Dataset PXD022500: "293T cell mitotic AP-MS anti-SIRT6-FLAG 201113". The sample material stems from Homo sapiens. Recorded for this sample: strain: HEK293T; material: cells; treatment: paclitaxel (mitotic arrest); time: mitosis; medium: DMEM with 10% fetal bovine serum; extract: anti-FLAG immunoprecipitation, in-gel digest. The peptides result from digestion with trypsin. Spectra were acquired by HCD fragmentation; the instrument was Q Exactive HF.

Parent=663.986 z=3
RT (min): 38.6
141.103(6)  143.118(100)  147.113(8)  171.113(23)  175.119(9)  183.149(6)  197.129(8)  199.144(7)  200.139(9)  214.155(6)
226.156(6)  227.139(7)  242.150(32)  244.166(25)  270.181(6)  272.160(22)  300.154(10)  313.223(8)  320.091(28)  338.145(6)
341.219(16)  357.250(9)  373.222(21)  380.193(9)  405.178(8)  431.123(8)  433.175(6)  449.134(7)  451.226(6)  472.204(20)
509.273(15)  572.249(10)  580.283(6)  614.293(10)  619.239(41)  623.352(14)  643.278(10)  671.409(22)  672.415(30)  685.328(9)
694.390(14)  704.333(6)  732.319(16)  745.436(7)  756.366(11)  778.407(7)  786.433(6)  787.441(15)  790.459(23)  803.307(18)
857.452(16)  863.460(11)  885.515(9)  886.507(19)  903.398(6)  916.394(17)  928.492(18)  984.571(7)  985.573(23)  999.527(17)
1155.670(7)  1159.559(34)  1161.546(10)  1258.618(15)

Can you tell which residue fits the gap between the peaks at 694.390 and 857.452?
Subtraction gives 163.062, which matches the residue mass of tyrosine (Y) (163.063).

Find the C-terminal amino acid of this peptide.
Lysine, i.e. K.

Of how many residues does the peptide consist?
Peptide length = 17 residues.

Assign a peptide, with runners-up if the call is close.
1. [Carbamidomethyl]-IEGDM[Oxidation]IVC[Carbamidomethyl]AAYAHELPK (0.90)

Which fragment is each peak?
m/z 147.11: y1
m/z 244.17: y2
m/z 357.25: y3
m/z 623.35: y5
m/z 694.39: y6
m/z 857.45: y7
m/z 928.49: y8
m/z 999.53: y9
m/z 1159.56: y10
m/z 580.28: y10^2
m/z 1258.62: y11
m/z 171.11: b1
m/z 300.15: b2
m/z 472.20: b4
m/z 619.24: b5
m/z 732.32: b6
m/z 226.16: y2-H2O
m/z 227.14: y2-NH3
m/z 143.12: a1
m/z 272.16: a2
m/z 704.33: a6
m/z 320.09: GDM[Oxidation] internal
m/z 338.15: AHE internal
m/z 380.19: HEL internal
m/z 433.18: GDM[Oxidation]I internal
m/z 449.13: EGDM[Oxidation] internal

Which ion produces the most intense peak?
Ion a1 is the peak at m/z 143.118: the first residue (I), charge 1+, minus CO.

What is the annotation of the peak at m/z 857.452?
m/z 857.452: y7, the last 7 residues (YAHELPK), charge 1+.

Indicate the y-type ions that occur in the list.
y1, y2, y3, y5, y6, y7, y8, y9, y10 and y11.